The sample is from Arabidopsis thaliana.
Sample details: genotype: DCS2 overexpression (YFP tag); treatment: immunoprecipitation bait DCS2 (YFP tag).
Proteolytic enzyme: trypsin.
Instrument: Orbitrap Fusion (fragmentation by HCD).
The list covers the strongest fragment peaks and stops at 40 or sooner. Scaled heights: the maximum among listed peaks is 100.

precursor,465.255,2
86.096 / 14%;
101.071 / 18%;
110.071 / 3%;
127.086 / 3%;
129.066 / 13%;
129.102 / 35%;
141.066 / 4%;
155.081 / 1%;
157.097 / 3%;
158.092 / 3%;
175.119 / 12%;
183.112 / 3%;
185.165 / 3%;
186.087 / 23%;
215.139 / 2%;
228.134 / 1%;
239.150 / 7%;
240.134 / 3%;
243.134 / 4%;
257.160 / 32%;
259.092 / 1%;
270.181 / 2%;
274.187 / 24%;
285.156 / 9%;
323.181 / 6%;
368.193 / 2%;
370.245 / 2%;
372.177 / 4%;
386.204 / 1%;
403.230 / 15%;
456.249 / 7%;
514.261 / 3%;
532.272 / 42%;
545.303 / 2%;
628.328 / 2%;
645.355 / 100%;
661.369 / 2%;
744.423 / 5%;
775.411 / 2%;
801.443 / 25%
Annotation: 175.12 [y1 +R]; 274.19 [y2 +V]; 403.23 [y3 +E]; 532.27 [y4 +E]; 645.36 [y5 +I]; 323.18 [y5^2]; 744.42 [y6 +V]; 801.44 [y7 +G]; 129.07 [b2 +GA]; 186.09 [b3 +G]; 285.16 [b4 +V]; 257.16 [y2-NH3]; 386.20 [y3-NH3]; 514.26 [y4-H2O]; 628.33 [y5-NH3]; 101.07 [a2]; 158.09 [a3]; 456.25 [p-H2O^2]; 129.10 [int(GV-CO)]; 157.10 [int(GV)]; 215.14 [int(IE-CO)]; 228.13 [int(AGV)]; 243.13 [int(IE)]; 259.09 [int(EE)]; 270.18 [int(GVI)]; 372.18 [int(IEE)]; 86.10 [immonium L/I]
Best match: GAGVIEEVR
Estimated confidence: 99%
Mods: none
Formula: C39H68N12O14
Calculated mass: 928.4978 Da
Explained intensity: 92%
Backbone bonds with an ion: 7 of 8
Peptide ends: one end was not made by the enzyme
Order not shown by the fragments: G1-A2